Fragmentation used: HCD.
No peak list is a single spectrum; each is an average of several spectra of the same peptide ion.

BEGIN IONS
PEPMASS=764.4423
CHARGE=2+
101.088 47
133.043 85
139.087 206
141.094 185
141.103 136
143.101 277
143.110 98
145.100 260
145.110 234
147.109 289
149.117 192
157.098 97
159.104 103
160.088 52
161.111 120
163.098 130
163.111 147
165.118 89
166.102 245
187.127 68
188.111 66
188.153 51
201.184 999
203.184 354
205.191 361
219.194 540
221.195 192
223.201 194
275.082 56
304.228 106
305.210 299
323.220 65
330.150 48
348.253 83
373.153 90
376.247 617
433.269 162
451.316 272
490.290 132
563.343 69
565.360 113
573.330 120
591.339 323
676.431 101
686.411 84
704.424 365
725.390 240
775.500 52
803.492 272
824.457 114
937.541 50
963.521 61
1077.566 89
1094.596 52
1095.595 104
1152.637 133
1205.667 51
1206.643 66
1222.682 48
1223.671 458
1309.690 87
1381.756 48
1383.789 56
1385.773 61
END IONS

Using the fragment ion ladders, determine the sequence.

A precursor at m/z 764.4423 with charge 2+ means a neutral mass of 1526.870 Da.

Start at 19.018 (water plus a proton) and follow the y series from the C-terminus:
y1 451.316: +432.298 = K(+304.21)
y2 565.360: +114.044 = N
y ion 725.390: +160.030 = a gap that may be C + G (this step gives no order)
y ion 824.457: +99.067 = V
y ion 937.541: +113.084 = L/I
y ion 1152.637: +215.096 = a gap that may be N + T, or Q + S (this step gives no order)
The whole peptide (MH+) lies 375.24 above the last y ion, matching A with the terminal +304.21

The b series is read from the N-terminus and starts from a proton (1.007):
b1 376.247: +375.240 = A with the terminal +304.21
b2 433.269: +57.022 = G
b3 490.290: +57.021 = G
b4 591.339: +101.049 = T
b5 704.424: +113.085 = L/I
b6 803.492: +99.068 = V
b ion 963.521: +160.029 = a gap that may be C + G (this step gives no order)
b ion 1077.566: +114.045 = N
Delta (MH+ - H2O - last b): 432.30 = K(+304.21)

Result: [iTRAQ8plex]-AGGTLV[gap 160.029]NK[iTRAQ8plex], incomplete where a mass is shown. I and L are not distinguished.

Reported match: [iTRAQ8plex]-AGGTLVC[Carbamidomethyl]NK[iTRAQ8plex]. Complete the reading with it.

C[Carbamidomethyl] weighs 160.031, for the gap of 160.029.
Its calculated mass is 1526.870 Da, and the precursor gives 1526.870.

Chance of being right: 99%
Assignments: 133.04 -> C(cam) immonium | 305.21 -> cleaved tag | 348.25 -> a1 | 376.25 -> b1 | 433.27 -> b2 | 451.32 -> y1 | 490.29 -> b3 | 563.34 -> a4 | 565.36 -> y2 | 573.33 -> b4-18 | 591.34 -> b4 | 676.43 -> a5 | 686.41 -> b5-18 | 704.42 -> b5 | 725.39 -> y3 | 775.50 -> a6 | 803.49 -> b6 | 824.46 -> y4 | 937.54 -> y5 | 963.52 -> b7 | 1077.57 -> b8 | 1152.64 -> y8